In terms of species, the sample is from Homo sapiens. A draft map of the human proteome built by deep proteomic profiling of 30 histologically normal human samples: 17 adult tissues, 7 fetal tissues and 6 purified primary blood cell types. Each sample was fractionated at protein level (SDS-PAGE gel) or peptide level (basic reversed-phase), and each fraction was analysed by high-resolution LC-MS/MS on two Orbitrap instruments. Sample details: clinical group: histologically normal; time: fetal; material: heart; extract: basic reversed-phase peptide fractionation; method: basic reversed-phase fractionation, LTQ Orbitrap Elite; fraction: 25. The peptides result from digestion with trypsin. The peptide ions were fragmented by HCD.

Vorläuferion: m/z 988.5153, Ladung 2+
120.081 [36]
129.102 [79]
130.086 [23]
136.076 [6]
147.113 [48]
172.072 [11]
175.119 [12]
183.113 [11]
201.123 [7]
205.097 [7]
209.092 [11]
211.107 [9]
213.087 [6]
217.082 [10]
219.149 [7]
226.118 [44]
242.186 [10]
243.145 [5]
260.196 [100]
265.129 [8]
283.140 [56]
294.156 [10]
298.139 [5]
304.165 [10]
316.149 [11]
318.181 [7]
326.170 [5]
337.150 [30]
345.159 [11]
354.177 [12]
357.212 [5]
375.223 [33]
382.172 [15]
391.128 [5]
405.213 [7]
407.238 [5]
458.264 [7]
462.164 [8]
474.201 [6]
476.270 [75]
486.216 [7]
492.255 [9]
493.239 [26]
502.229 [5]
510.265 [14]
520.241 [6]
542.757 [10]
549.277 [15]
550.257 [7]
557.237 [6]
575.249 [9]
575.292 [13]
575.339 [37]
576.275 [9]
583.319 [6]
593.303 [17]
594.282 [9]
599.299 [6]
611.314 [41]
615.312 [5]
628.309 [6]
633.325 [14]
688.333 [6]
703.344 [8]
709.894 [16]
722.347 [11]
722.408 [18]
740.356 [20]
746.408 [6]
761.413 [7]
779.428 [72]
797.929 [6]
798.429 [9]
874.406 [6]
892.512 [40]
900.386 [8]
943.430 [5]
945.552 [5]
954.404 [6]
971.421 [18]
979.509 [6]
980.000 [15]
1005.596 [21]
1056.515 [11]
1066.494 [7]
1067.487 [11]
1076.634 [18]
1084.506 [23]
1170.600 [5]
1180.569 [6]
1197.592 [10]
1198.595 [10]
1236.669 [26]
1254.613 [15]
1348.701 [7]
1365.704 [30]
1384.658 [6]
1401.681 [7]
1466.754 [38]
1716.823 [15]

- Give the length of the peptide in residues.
  The peptide has 18 residues.

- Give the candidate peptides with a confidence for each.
  (pyro)-QVGNKTEC(cam)ALLGFVTDLK
Estimated confidence: 0.99

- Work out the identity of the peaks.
  Imm-F 120.081, y1-H2O 129.102, y1-NH3 130.086, y1 147.113, GN internal 172.072, a2 183.113, VT internal 201.123, GF internal 205.097, b2 211.107, TD internal 217.082, y2-H2O 242.186, NK internal 243.145, y2 260.196, VTD-H2O internal 298.139, GFV internal 304.165, VTD internal 316.149, LGF internal 318.181, C(cam)AL internal 345.159, a4 354.177, y3-H2O 357.212, y3 375.223, b4 382.172, TEC(cam) internal 391.128, GFVT internal 405.213, y4-H2O 458.264, TEC(cam)A internal 462.164, EC(cam)AL internal 474.201, y4 476.270, b9²⁺ 486.216, b5-H2O 492.255, b5-NH3 493.239, b5 510.265, b10²⁺ 542.757, y5 575.339, a6 583.319, b6-H2O 593.303, b6-NH3 594.282, b11²⁺ 599.299, b6 611.314, b7-H2O 722.347, y6 722.408, b7 740.356, y7-H2O 761.413, y7 779.428, y14²⁺ 797.929, y14²⁺ 13C 798.429, y8 892.512, b8 900.386, a9 943.430, b9-NH3 954.404, b9 971.421, precursor-H2O²⁺ 979.509, precursor-NH3²⁺ 980.000, y9 1005.596, a10 1056.515, b10-H2O 1066.494, b10-NH3 1067.487, y10 1076.634, b10 1084.506, b11-NH3 1180.569, b11 1197.592, b11 13C 1198.595, y11 1236.669, b12 1254.613, y12 1365.704, b13-NH3 1384.658, b13 1401.681, y13 1466.754, b16 1716.823